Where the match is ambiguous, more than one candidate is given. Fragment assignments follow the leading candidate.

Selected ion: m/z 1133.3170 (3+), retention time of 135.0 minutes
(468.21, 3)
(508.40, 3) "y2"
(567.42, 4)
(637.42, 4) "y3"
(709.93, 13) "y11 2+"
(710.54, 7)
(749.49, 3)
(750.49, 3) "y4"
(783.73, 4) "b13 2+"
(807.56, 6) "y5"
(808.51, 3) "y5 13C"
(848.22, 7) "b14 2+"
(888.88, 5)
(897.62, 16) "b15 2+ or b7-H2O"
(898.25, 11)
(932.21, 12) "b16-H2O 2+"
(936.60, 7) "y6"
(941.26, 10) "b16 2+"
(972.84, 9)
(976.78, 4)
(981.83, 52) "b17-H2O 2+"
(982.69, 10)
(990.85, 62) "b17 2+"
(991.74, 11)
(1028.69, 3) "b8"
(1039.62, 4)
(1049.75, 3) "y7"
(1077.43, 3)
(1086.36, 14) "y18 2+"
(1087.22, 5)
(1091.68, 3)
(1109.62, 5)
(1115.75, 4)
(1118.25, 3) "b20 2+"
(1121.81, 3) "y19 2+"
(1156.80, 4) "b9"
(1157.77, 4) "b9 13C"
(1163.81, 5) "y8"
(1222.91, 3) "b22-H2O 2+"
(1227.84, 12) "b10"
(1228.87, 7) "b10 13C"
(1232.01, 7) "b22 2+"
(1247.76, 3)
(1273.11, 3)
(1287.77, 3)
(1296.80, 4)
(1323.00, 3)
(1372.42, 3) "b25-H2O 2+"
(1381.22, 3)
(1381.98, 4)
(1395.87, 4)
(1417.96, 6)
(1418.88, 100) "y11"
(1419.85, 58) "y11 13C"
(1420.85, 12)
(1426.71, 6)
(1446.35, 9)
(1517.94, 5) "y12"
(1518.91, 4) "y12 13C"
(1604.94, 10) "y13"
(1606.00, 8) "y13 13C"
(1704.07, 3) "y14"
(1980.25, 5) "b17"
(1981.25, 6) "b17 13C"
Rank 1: GGK(+304.21)PGLTIQAPQLEVSVPSANIEGLEGK(+304.21)
Conf.: very high, 99%
Modified residues: a TMTpro tag on K3 and a TMTpro tag on K28 | Calculated monoisotopic mass: 3396.9114 Da | Mass error: +5.2 ppm | Intensity explained: 76% | Bonds covered: 15 of 27 | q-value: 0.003 | Protein match: Neuroblast differentiation-associated protein AHNAK (AHNAK, Q09666) | Organism: Homo sapiens

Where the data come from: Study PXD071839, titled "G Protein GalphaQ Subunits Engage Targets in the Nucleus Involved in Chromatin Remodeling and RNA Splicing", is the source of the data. The sample under study is from Homo sapiens. Recorded for this sample: strain: HEK293A; material: cells; extract: streptavidin pulldown of biotinylated proteins; multiplexed conditions: Galphaq(Q209L)-TurboID, Galphaq(wild type)-TurboID, TurboID-CaaX control. Digest: trypsin. Instrument: Orbitrap Fusion, CID. Fragment masses are of low resolution, good to about 0.5 m/z.